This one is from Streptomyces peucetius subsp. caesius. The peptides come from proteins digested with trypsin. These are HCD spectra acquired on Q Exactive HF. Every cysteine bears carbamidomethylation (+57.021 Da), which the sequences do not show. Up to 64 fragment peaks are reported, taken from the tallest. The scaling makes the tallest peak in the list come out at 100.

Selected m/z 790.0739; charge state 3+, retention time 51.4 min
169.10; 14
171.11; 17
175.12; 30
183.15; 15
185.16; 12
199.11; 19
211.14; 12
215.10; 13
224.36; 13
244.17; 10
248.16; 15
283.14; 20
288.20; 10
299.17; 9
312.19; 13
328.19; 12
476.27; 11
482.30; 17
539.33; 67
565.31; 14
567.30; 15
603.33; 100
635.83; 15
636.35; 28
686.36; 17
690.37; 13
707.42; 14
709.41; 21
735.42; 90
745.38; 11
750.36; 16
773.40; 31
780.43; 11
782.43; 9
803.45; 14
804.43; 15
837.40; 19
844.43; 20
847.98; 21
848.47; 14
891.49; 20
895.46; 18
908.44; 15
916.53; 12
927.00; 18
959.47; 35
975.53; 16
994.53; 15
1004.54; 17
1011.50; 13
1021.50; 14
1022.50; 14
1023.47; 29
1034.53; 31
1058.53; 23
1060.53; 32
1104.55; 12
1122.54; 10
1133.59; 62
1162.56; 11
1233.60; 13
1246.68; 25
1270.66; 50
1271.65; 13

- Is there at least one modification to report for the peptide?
  Yes. What should be reported: oxidation on M17 and oxidation on M20.

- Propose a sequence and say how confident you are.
  GITNLHVPSDVIVDASM[Oxidation]PAM[Oxidation]IR
Probability correct: 0.99

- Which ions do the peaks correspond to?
  - 603.33: y5
- 735.42: b7
- 539.33: y5-CH4SO
- 1133.59: b11
- 959.47: y9-CH4SO
- 1034.53: b10
- 773.40: y7-CH4SO
- 175.12: y1
- 1023.47: y9
- 636.35: b6
- 1246.68: b12
- 1058.53: y10-CH4SO
- 844.43: y8-CH4SO
- 837.40: y7
- 171.11: b2
- 686.36: y6-CH4SO
- 750.36: y6
- 908.44: y8
- 567.30: b11 2+
- 707.42: a7
- 328.19: int(DVI)
- 1122.54: y10
- 244.17: a3
- 288.20: y2

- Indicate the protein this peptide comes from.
  Isocitrate dehydrogenase [NADP] (OGH68_02870, A0ABY6I0M4), residues 335 to 356.

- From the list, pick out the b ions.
  b2, b6, b7, b10, b11 and b12.